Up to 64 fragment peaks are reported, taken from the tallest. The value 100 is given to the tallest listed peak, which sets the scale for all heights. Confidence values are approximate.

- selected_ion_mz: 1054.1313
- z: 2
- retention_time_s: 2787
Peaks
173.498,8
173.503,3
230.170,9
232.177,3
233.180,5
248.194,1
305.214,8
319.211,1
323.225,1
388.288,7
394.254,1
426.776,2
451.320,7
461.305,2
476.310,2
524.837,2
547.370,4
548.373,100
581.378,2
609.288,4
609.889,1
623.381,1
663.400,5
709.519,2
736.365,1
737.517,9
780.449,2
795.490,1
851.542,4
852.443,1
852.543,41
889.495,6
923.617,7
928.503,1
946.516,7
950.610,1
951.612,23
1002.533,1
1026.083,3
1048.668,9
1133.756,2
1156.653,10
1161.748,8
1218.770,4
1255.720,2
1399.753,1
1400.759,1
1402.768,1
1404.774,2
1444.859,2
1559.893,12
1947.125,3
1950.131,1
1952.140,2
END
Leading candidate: [TMTpro]-K[TMTpro]DVPLGPEDPK[TMTpro] [confident]
Mods: a TMTpro tag on the N-terminus, a TMTpro tag on K1 and a TMTpro tag on K11 | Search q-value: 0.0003
Explained peaks: intact tag at 305.214; y1 at 451.320; y2 at 548.373; b5(2+) at 581.378; internal-PLGPED at 609.288; b6(2+) at 609.889; y3 at 663.400; a1 at 709.519; b1 at 737.517; b9(2+) at 780.449; b2 at 852.543; y5 at 889.495; a3 at 923.617; y6-H2O at 928.503; y6 at 946.516; b3 at 951.612; b4 at 1048.668; a5 at 1133.756; y8 at 1156.653; b5 at 1161.748; b6 at 1218.770; y9 at 1255.720; b8 at 1444.859; b9 at 1559.893

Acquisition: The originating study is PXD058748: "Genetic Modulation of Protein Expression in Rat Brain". Origin (species): Rattus norvegicus. The digestion used trypsin. Instrument: Orbitrap Fusion; fragmentation: HCD.